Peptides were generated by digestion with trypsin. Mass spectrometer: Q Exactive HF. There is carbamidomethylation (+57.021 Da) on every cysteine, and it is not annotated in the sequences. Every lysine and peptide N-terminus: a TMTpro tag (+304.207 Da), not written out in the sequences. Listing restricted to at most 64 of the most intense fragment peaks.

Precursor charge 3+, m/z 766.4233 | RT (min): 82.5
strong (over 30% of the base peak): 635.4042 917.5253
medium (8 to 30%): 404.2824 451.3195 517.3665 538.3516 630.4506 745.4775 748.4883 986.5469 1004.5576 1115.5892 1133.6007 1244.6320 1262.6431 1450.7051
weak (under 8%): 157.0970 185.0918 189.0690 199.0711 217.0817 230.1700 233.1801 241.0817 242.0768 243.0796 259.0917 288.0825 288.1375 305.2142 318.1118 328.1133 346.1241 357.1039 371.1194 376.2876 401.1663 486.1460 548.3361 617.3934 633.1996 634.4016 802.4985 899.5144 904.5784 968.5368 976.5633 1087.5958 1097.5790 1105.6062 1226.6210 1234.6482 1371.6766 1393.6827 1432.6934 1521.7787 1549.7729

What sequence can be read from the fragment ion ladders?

The neutral mass of the precursor (m/z 766.4233, 3+) is 2296.248 Da.

The y ions, taken from the C-terminus, build up from water plus a proton (19.018):
y1 451.3195: +432.3017 = K(+304.21)
y2 538.3516: +87.0321 = S
y3 635.4042: +97.0526 = P
y4 748.4883: +113.0841 = L/I
y(n) 904.5784: +156.0901 = a gap consistent with R, or G + V
End of the y ladder to MH+: 1392.68 = a stretch that the mass alone does not identify

b-ion series, N-terminus onward, starting at 1.007 (a proton):
b1 404.2824: +403.2751 = V with the terminal +304.21
b2 517.3665: +113.0841 = L/I
b3 630.4506: +113.0841 = L/I
b4 745.4775: +115.0269 = D
b5 802.4985: +57.0210 = G
b6 917.5253: +115.0268 = D
b7 1004.5576: +87.0323 = S
b8 1133.6007: +129.0431 = E
b9 1262.6431: +129.0424 = E
b10 1393.6827: +131.0396 = M
b11 1450.7051: +57.0224 = G
b12 1549.7729: +99.0678 = V

The spectrum is assigned to VILDGDSEEMGVIPSK, calculated mass 2296.248 Da. Telling L from I takes more than these masses.

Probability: 99%
Explained peaks: 451.3195 [y_1], 538.3516 [y_2], 635.4042 [y_3], 748.4883 [y_4], 904.5784 [y_6], 404.2824 [b_1], 517.3665 [b_2], 630.4506 [b_3], 745.4775 [b_4], 802.4985 [b_5], 917.5253 [b_6], 1004.5576 [b_7], 1133.6007 [b_8], 1262.6431 [b_9], 1393.6827 [b_10], 1450.7051 [b_11], 1549.7729 [b_12], 617.3934 [y_3-H2O], 899.5144 [b_6-H2O], 986.5469 [b_7-H2O], 1115.5892 [b_8-H2O], 1244.6320 [b_9-H2O], 1432.6934 [b_11-H2O], 376.2876 [a_1], 976.5633 [a_7], 1105.6062 [a_8], 1234.6482 [a_9], 1521.7787 [a_12], 157.0970 [internal GV], 185.0918 [internal PS], 189.0690 [internal MG], 199.0711 [internal SE-H2O], 217.0817 [internal SE], 241.0817 [internal EE-H2O], 259.0917 [internal EE], 288.0825 [internal DGD], 288.1375 [internal MGV], 318.1118 [internal EMG], 328.1133 [internal SEE-H2O], 346.1241 [internal SEE], 401.1663 [internal LDGD], 305.2142 [intact tag]